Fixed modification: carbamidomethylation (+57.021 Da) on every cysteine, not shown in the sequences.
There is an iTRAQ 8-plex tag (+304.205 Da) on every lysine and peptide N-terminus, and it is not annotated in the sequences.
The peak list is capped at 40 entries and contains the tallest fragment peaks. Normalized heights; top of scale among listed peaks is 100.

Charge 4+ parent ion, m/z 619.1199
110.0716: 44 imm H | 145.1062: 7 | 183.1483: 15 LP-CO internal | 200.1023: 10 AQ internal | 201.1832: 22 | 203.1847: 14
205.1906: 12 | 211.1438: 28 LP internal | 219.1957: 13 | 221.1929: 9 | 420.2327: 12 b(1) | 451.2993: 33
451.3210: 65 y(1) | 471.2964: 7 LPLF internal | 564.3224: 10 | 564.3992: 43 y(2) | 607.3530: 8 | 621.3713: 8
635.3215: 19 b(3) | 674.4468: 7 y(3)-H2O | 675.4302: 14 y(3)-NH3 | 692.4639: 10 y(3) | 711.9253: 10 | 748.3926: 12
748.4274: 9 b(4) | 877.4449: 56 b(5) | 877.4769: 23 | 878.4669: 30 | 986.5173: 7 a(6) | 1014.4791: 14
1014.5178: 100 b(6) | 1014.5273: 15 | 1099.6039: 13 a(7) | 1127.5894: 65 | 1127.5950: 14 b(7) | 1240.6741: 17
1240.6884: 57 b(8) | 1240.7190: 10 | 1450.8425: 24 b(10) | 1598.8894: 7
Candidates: {"DNTIEHLLPLFLAQLK": 0.99}
Modifications: only the fixed ones
Formula: C101[13C]14H189N27[15N]2O30
Monoisotopic mass: 2472.4566 Da
Error: -2.4 ppm
Bonds covered: 11 of 15
Protein: Protein phosphatase 2 scaffold subunit Aalpha (PPP2R1A, A0ABI8AHM3)
Location: 359-374
Organism: Felis catus
Order taken from the database: N2-T3, P9-L10, F11-A13

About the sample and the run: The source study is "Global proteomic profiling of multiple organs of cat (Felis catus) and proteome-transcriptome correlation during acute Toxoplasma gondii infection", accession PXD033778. The sample is from Felis catus. The peptides come from proteins digested with trypsin. The experiment used TripleTOF 5600 as its mass spectrometer.